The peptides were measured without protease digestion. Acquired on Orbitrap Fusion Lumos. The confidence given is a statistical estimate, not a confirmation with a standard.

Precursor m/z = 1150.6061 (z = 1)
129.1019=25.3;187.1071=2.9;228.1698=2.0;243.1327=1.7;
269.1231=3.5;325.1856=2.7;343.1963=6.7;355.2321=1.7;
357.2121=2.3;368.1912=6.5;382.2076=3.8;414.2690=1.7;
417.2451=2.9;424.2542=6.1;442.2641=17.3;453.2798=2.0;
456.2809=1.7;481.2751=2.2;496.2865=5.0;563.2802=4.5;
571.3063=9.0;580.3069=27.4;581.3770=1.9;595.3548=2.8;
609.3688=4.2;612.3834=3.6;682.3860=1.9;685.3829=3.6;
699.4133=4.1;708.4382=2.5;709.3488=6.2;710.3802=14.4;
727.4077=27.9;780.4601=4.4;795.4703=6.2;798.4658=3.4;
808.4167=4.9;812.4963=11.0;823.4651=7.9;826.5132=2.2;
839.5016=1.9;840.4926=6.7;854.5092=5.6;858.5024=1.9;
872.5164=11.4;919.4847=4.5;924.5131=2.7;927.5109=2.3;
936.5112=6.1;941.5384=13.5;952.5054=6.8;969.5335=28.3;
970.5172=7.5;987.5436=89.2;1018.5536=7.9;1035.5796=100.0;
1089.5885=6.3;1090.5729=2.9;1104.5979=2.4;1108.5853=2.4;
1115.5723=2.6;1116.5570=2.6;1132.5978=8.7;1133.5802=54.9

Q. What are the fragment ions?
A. y4 at 580.3069 | y5 +E at 709.3488 | y6 +V at 808.4167 | y7 +K at 936.5112 | y8 +V at 1035.5796 | b3 +DVK at 343.1963 | b4 +V at 442.2641 | b5 +E at 571.3063 | b6 +R at 727.4077 | b7 +I at 840.4926 | b8 +E at 969.5335 | y4-NH3 at 563.2802 | y7-NH3 at 919.4847 | y8-NH3 at 1018.5536 | b4-H2O at 424.2542 | b6-NH3 at 710.3802 | b7-NH3 at 823.4651 | b8-NH3 at 952.5054 | a2 at 187.1071 | a4 at 414.2690 | a6 at 699.4133 | a7 at 812.4963 | a8 at 941.5384 | precursor-H2O at 1132.5978 | precursor-NH3 at 1133.5802 | internal VK at 228.1698 | internal IE at 243.1327 | internal KVE at 357.2121 | internal VKVE at 456.2809

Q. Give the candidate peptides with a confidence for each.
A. DVKVERIEY - near certain, 99%

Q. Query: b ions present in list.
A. b3, b4, b5, b6, b7 and b8.

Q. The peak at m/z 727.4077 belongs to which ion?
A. The signal at m/z 727.4077 corresponds to b6, namely the first 6 residues (DVKVER), charge 1+.

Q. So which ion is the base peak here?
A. m/z 1035.5796 represents y8, namely the last 8 residues (VKVERIEY), charge 1+.

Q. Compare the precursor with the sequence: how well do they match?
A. Referenced to the computed m/z of 1150.6103, the error is -3.6 ppm.